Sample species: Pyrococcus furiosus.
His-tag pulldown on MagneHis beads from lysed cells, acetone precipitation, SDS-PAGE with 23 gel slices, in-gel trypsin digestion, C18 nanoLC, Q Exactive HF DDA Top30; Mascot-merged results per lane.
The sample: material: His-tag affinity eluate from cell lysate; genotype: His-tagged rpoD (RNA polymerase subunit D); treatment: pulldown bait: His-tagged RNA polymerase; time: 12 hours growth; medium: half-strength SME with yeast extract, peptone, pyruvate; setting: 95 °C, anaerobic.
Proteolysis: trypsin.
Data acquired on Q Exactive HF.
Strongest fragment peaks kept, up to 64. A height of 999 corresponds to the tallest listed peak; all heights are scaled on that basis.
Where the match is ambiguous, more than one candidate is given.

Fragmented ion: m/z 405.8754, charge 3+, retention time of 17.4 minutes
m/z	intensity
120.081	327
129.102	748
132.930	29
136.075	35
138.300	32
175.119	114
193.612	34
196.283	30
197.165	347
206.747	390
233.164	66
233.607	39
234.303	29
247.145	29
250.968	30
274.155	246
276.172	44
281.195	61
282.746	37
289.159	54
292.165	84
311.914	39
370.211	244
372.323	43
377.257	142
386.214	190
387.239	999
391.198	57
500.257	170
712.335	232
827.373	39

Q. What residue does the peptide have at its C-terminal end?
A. That is arginine (R).

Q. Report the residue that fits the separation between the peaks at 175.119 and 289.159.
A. The observed gap, 114.040, agrees with the residue mass of asparagine (N), 114.043.

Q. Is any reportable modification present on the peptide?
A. No reportable modification.

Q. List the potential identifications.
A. LFKDPDNPNR
Probability correct: 99%

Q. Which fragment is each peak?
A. {"Imm-F": 120.08, "y1": 175.12, "y3^2": 193.61, "a2": 233.16, "y2": 289.16, "b5-18^2": 292.17, "y3": 386.21, "internal FKD": 391.20, "y4": 500.26, "y6": 712.34}